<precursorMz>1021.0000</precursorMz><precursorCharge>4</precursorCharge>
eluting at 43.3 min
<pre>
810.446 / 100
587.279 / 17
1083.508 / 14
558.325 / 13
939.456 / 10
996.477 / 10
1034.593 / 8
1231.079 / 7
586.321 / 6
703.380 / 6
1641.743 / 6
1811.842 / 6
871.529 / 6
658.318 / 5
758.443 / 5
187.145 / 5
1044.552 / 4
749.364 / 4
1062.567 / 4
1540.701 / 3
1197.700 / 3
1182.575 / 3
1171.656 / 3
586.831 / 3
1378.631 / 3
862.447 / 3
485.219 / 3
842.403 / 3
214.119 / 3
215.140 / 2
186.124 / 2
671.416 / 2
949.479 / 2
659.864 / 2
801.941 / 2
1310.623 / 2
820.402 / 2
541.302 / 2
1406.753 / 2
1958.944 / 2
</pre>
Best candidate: (ac)-QC(cam)ERNPC(cam)PMDSRPC(cam)RHLPKTISFHYLSLPSNLK
Conf.: 0.90
Elemental formula: C175H278N54O51S4
Error: +0.1 ppm
Share of listed intensity explained: 54%
Source protein: Fibulin-7 (FBLN7, Q53RD9)
Measured neutral mass: 4079.971 Da
Peaks accounted for:
<pre>
810.446 / 100 (y14²⁺)
587.279 / 17 (unassigned)
1083.508 / 14 (unassigned)
558.325 / 13 (y5)
939.456 / 10 (unassigned)
996.477 / 10 (unassigned)
1034.593 / 8 (y9)
1231.079 / 7 (unassigned)
586.321 / 6 (unassigned)
703.380 / 6 (y12²⁺)
1641.743 / 6 (unassigned)
1811.842 / 6 (unassigned)
871.529 / 6 (y8)
658.318 / 5 (unassigned)
758.443 / 5 (y7)
187.145 / 5 (int(TI-CO))
1044.552 / 4 (unassigned)
749.364 / 4 (unassigned)
1062.567 / 4 (unassigned)
1540.701 / 3 (unassigned)
1197.700 / 3 (unassigned)
1182.575 / 3 (unassigned)
1171.656 / 3 (y10)
586.831 / 3 (unassigned)
1378.631 / 3 (unassigned)
862.447 / 3 (unassigned)
485.219 / 3 (unassigned)
842.403 / 3 (unassigned)
214.119 / 3 (unassigned)
215.140 / 2 (int(TI))
186.124 / 2 (unassigned)
671.416 / 2 (y6)
949.479 / 2 (unassigned)
659.864 / 2 (y11²⁺)
801.941 / 2 (unassigned)
1310.623 / 2 (unassigned)
820.402 / 2 (unassigned)
541.302 / 2 (y5-NH3)
1406.753 / 2 (unassigned)
1958.944 / 2 (b32-H2O²⁺)
</pre>

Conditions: This one is from Homo sapiens. Fragmented using HCD.